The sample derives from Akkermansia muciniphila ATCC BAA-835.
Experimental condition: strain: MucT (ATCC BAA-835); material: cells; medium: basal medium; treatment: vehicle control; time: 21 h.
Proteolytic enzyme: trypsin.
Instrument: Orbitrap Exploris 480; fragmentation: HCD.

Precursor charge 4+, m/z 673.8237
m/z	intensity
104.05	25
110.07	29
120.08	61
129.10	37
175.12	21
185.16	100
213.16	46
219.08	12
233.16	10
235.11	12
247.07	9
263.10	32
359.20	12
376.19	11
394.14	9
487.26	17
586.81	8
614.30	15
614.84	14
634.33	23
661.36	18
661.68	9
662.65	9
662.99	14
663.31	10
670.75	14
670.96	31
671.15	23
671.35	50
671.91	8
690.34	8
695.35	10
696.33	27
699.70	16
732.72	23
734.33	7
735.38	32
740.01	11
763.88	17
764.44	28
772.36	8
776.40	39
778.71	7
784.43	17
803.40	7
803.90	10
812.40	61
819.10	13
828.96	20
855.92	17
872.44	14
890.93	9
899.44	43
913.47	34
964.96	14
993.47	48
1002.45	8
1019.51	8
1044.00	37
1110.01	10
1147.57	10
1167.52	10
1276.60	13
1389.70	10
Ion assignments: 175.12 y1 | 359.20 y3 | 487.26 y5 | 634.33 y6 | 735.38 y7 | 872.44 y8 | 1019.51 y9 | 1147.57 y10 | 1276.60 y11 | 1389.70 y12 | 695.35 y12++ | 763.88 y13++ | 812.40 y14++ | 855.92 y15++ | 899.44 y16++ | 964.96 y17++ | 993.47 y18++ | 662.65 y18+++ | 1044.00 y19++ | 696.33 y19+++ | 740.01 y20+++ | 213.16 b2 | 1167.52 b21++ | 778.71 b21+++ | 803.40 y14-H2O++ | 803.90 y14-NH3++ | 890.93 y16-NH3++ | 185.16 a2 | 219.08 MS internal | 235.11 FD-CO internal | 247.07 DM internal | 263.10 FD internal | 376.19 LFD internal | 394.14 FDM internal | 104.05 immonium M | 110.07 immonium H | 120.08 immonium F | 662.99 y18+++ M+1
Candidates:
1. VLFDMTGMSSPHLEQFHTFGAPSR (very strong)
PTMs: none; Chemical formula: C120H178N32O35S2; Theoretical neutral mass: 2691.2574 Da; Precursor error: +3.1 ppm; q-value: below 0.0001; Source protein: NUDIX hydrolase (Amuc_0278, B2UMR4); Residues: 63-86; Protein's organism: Akkermansia muciniphila; Order taken from the database: V1-L2, F3-D4, G20-A21, P22-S23